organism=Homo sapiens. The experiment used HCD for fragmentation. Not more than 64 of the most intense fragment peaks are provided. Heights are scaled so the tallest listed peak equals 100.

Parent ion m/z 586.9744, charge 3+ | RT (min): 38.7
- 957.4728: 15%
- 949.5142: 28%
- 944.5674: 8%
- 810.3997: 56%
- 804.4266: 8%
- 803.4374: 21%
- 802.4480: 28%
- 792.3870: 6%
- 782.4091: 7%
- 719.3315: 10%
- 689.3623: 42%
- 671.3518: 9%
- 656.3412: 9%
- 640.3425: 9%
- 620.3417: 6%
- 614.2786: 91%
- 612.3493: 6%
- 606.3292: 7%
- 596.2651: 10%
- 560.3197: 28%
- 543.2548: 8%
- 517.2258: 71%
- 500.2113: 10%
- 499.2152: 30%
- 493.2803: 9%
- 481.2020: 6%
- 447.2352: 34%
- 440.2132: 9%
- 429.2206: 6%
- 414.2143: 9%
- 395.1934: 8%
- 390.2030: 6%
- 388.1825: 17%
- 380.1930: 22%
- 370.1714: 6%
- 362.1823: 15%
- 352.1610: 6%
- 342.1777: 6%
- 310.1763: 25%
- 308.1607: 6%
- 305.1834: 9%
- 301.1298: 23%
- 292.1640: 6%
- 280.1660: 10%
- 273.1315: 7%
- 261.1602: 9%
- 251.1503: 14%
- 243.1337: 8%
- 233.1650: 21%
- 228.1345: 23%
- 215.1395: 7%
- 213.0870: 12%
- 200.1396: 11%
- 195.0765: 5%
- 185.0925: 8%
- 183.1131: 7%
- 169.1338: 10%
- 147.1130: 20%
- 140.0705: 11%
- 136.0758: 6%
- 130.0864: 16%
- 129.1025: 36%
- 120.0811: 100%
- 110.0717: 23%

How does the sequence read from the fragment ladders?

With m/z 586.9744 and charge 3+, the precursor has a neutral mass of 1757.901 Da.

y series, reading in from the C-terminus, initial value water plus a proton (19.018):
y1 147.1130: +128.0952 = K
y2 310.1763: +163.0633 = Y
y3 447.2352: +137.0589 = H
y4 560.3197: +113.0845 = L/I
y5 689.3623: +129.0426 = E
y6 802.4480: +113.0857 = L/I
y7 949.5142: +147.0662 = F
From the end of the y ladder to the whole peptide (MH+): 809.39 = a gap, not read here

Start at 1.007 (a proton) and follow the b series from the N-terminus:
b ion 388.1825: +387.1752 = a gap, not read here
b ion 517.2258: +129.0433 = E
b ion 614.2786: +97.0528 = P
b ion 810.3997: +196.1211 = a gap that may be P + V (this step gives no order)
b ion 957.4728: +147.0731 = F

Together the steps give (387.1752 Da)EP(196.1211 Da)FLELHYK, with each open stretch written as its mass. L is written for L/I.

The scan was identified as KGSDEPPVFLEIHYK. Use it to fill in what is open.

KGSD weighs 387.175, for the gap of 387.1752.
PV weighs 196.121, for the gap of 196.1211.
The whole peptide comes to 1757.899 Da, against 1757.901 measured.

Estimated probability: 99%
Explained peaks: 147.11 (y1) | 310.18 (y2) | 447.24 (y3) | 560.32 (y4) | 689.36 (y5) | 802.45 (y6) | 949.51 (y7) | 388.18 (b4) | 517.23 (b5) | 614.28 (b6) | 810.40 (b8) | 957.47 (b9) | 129.10 (y1-18) | 130.09 (y1-17) | 292.16 (y2-18) | 671.35 (y5-18) | 370.17 (b4-18) | 499.22 (b5-18) | 596.27 (b6-18) | 792.39 (b8-18) | 782.41 (a8) | 215.14 (int LE-28) | 233.17 (int FL-28) | 243.13 (int LE) | 251.15 (int IH) | 261.16 (int FL) | 301.13 (int HY) | 362.18 (int EIH-18) | 380.19 (int EIH) | 390.20 (int FLE) | 414.21 (int IHY) | 493.28 (int LEIH) | 543.25 (int EIHY) | 110.07 (immonium H) | 120.08 (immonium F) | 136.08 (immonium Y)